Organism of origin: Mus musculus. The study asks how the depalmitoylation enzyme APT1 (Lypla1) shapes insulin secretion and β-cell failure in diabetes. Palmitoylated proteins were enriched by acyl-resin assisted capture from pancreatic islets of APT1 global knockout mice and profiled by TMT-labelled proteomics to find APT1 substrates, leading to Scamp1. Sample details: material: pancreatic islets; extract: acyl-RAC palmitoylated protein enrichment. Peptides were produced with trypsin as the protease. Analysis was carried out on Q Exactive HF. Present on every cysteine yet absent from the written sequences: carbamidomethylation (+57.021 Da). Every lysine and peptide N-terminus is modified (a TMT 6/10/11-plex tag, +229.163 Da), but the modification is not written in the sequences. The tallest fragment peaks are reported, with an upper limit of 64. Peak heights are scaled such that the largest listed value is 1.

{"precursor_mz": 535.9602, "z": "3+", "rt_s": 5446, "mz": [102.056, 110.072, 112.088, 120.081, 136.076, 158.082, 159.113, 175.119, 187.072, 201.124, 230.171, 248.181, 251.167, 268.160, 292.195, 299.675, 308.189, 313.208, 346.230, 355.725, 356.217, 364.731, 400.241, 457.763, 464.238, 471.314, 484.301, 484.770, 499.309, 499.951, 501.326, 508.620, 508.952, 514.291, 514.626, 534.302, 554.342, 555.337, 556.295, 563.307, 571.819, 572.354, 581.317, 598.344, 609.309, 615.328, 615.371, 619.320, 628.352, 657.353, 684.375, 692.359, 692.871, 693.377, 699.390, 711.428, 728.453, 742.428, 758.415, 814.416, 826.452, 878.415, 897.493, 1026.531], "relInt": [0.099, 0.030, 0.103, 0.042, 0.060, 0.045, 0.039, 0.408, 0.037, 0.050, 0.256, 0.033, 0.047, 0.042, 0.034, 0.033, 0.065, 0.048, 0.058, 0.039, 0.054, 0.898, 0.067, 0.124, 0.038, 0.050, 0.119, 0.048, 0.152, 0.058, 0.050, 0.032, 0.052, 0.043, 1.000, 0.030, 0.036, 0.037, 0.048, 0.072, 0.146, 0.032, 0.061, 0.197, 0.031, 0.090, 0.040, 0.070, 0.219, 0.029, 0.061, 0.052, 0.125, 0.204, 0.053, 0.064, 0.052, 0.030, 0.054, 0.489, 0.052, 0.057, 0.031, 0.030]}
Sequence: M[+15.9949]SVEADINGLRR (secure)
Monoisotopic mass: 1604.8507 Da; Share of listed intensity explained: 74%; Bonds covered: 7 of 11; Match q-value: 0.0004; Observed mass: 1604.859 Da; Residues whose order the peaks leave open: M1-S2, A5-D6, G9-R11
Peak annotations: 175.119 = y1 +R | 501.326 = y4 +GLR | 251.167 = y4++ | 615.371 = y5 +N | 308.189 = y5++ | 728.453 = y6 +I | 364.731 = y6++ | 457.763 = y8++ +AD | 571.819 = y10++ +VE | 464.238 = b2 +M[+15.9949]S | 563.307 = b3 +V | 878.415 = b6 +EAD | 313.208 = y2-H2O | 484.301 = y4-NH3 | 598.344 = y5-NH3 | 299.675 = y5-NH3++ | 711.428 = y6-NH3 | 356.217 = y6-NH3++ | 826.452 = y7-NH3 | 897.493 = y8-NH3 | 1026.531 = y9-NH3 | 400.241 = b2-CH4SO | 499.309 = b3-CH4SO | 628.352 = b4-CH4SO | 699.390 = b5-CH4SO | 814.416 = b6-CH4SO | 514.626 = parent-CH4SO+++ | 102.056 = E immonium | 112.088 = R-NH3 immonium | 230.171 = tag ion